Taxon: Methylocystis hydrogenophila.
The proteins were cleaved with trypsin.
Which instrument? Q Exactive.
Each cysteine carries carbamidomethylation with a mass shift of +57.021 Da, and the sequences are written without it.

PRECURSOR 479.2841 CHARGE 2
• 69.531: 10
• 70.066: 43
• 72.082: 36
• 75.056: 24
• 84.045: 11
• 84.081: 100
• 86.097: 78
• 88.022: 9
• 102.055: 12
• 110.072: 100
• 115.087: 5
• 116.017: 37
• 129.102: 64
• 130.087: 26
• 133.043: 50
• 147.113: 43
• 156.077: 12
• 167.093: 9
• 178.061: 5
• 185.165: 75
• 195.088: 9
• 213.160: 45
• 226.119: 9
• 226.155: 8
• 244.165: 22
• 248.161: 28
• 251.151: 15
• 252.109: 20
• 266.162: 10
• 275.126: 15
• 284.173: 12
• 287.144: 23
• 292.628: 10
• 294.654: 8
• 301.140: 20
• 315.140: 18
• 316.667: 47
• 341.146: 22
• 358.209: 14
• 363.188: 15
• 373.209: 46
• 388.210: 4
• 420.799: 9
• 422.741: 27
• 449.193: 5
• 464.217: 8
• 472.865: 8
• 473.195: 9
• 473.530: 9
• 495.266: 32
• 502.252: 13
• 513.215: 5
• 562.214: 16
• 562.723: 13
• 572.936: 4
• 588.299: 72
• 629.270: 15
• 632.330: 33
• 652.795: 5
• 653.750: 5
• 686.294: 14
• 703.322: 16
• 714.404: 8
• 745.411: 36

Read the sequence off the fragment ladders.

Precursor: m/z 479.2841; charge: 2+; neutral mass: 956.554 Da.

y series (read from the C-terminus; start 19.018, water plus a proton):
y1 147.113: +128.095 = K
y2 244.165: +97.052 = P
y3 358.209: +114.044 = N
y4 495.266: +137.057 = H
y5 632.330: +137.064 = H
y6 745.411: +113.081 = L/I
From the final y ion to the whole peptide (MH+): 212.15 = possibly L/I + V (order not shown)

From a start of one proton (1.007), the b ions read from the N-terminal end:
b2 213.160: +212.153 = possibly L/I + V (order not shown)
b? 714.404: +501.244 = an unread stretch
(MH+ - H2O) less the final b ion: 225.15 = possibly K + P (order not shown)

These singly charged ions give only part of the sequence: <gap 212.153>LHHNPK. L stands for leucine or isoleucine, which have the same mass.

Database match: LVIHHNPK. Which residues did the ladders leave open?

- LV: calculated 212.152, observed 212.153
Peptide mass: 956.556 Da (calculated).

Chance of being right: 99%
Fragment assignments:
Imm-P 70.066
Imm-V 72.082
Imm-K-NH3 84.081
Imm-L/I 86.097
Imm-H 110.072
y1-H2O 129.102
y1-NH3 130.087
y1 147.113
a2 185.165
b2 213.160
y2-H2O 226.155
y2 244.165
int IH 251.151
int HN 252.109
int HH 275.126
y5++ 316.667
y3 358.209
y6++ 373.209
int IHH 388.210
y7++ 422.741
y4 495.266
int IHHN 502.252
y5 632.330
b6 714.404
y6 745.411